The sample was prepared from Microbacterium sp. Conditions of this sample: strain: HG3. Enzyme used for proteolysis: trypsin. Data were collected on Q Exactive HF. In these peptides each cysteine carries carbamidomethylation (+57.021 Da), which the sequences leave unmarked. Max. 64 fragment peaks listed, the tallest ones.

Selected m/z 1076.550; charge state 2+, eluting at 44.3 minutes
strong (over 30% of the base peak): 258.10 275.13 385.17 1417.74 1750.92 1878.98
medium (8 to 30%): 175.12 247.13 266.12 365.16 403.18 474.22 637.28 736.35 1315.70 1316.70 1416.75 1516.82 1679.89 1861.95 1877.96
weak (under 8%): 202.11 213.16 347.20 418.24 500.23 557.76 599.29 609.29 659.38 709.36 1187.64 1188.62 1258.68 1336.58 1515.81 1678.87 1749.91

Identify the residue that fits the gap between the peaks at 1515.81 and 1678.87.
The difference is 163.06, which corresponds to tyrosine (Y), residue mass 163.06.

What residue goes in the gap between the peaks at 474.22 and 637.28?
The match is tyrosine (Y): gap 163.06, residue mass 163.06.

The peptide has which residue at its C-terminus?
Arginine [R].

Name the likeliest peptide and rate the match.
1. HHQAYVTGANTALEQLATAR | almost certain

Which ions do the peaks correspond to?
175.12	y1
347.20	y3
418.24	y4
659.38	y6
1187.64	y11
1258.68	y12
1315.70	y13
1416.75	y14
1515.81	y15
1678.87	y16
1749.91	y17
1877.96	y18
275.13	b2
403.18	b3
474.22	b4
637.28	b5
736.35	b6
385.17	b3-H2O
247.13	a2
609.29	a5
266.12	int(HQ)
500.23	int(HQAY)

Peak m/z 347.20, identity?
m/z 347.20 = y3; the last 3 residues (TAR), charge 1+.